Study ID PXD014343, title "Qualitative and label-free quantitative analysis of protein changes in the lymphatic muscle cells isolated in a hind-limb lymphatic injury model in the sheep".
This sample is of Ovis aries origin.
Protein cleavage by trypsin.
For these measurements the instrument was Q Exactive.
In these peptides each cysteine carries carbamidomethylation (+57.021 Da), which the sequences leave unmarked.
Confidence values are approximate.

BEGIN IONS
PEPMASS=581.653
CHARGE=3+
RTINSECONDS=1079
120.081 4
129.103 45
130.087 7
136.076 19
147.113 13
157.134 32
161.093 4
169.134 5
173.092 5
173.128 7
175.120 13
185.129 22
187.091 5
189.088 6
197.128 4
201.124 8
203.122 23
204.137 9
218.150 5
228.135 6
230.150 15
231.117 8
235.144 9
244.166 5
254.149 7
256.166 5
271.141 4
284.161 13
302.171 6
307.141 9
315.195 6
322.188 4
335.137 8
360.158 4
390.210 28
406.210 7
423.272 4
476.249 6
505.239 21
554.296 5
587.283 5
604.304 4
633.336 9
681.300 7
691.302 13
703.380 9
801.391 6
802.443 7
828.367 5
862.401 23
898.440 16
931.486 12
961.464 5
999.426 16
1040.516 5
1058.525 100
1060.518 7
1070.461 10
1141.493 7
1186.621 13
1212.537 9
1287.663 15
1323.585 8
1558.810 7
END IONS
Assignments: 175.120 y1 +R; 390.210 y4 +GGT; 505.239 y5 +N[Deamidated]; 633.336 y6 +K; 862.401 y9 +GGD; 961.464 y10 +V; 1058.525 y11 +P; 1186.621 y12 +K; 1287.663 y13 +T; 1558.810 y16 +ATV; 185.129 b2 +AL; 256.166 b3 +A; 1040.516 y11-H2O; 157.134 a2; 169.134 int(PV-CO); 173.092 int(AT); 173.128 int(TV-CO); 197.128 int(PV); 201.124 int(TV); 230.150 int(TK); 254.149 int(PVG); 284.161 int(TVT-H2O); 302.171 int(TVT); 554.296 int(PVGGDK)
Interpretation: ALATVTKPVGGDKN[Deamidated]GGTR
Match confidence: confident
Modifications: deamidation on N14; Molecular formula: C73H127N23O26; Theoretical neutral mass: 1741.9323 Da; Share of listed intensity explained: 51%; Cleavages seen: 11 of 17; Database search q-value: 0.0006; Residues whose order the peaks leave open: A1-L2, T4-V5, G10-D12, G15-T17